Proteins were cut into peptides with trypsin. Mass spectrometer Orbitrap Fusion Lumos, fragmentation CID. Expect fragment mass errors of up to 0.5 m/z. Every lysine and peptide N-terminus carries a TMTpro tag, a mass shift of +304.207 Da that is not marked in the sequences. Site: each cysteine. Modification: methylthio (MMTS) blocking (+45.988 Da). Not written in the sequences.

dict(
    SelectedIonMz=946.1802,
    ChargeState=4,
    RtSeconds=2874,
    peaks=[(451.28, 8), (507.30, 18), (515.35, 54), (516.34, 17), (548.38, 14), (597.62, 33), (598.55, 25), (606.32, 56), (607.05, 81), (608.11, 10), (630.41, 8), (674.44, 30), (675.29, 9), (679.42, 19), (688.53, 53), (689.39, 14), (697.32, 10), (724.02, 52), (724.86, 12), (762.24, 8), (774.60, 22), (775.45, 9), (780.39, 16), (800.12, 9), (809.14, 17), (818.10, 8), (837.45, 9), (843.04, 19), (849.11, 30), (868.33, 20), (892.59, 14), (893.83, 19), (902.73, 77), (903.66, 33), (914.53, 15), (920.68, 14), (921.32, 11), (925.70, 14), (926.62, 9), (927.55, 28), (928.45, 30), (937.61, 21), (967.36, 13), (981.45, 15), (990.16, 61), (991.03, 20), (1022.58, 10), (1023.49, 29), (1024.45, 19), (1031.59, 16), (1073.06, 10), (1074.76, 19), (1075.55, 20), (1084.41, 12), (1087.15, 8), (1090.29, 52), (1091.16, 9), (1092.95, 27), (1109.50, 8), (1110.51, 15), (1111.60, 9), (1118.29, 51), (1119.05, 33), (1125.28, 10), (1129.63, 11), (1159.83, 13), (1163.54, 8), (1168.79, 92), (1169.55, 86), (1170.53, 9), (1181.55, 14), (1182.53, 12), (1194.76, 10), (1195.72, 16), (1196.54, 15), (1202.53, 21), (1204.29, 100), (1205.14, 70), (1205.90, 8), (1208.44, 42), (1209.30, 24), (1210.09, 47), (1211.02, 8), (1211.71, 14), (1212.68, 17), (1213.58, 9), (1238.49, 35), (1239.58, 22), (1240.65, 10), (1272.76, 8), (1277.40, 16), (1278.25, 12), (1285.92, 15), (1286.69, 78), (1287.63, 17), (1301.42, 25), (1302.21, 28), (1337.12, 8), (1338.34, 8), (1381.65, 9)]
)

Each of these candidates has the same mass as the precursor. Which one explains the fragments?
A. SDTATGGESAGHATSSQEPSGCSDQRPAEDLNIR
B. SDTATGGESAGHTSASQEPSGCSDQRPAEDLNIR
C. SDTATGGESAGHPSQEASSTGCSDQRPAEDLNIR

SDTATGGESAGHATSSQEPSGCSDQRPAEDLNIR, candidate A. How many b and y ions match? 33 for A, 30 for B and 25 for C.

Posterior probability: 99%
Peak labels: 1204.29 y22 2+; 1168.79 y21 2+; 990.16 b18 2+; 606.32 y10 2+; 515.35 y4; 688.53 b12 2+; 724.02 b13 2+; 1118.29 y20 2+; 1238.49 b11; 849.11 y23 3+; 1023.49 b8; 927.55 y8; 1301.42 y24 2+; 1239.58 b11 13C; 774.60 b14 2+; 1074.76 y19 2+; 679.42 b4; 1024.45 b8 13C; 507.30 b2; 516.34 y4 13C; 780.39 b5; 1110.51 b9 or b21 2+; 1211.71 y10; 1181.55 b10; 925.70 b17 2+; 1182.53 b10 13C; 837.45 b6; 1272.76 y23 2+; 630.41 y5; 1163.54 b10-H2O; 818.10 b15 2+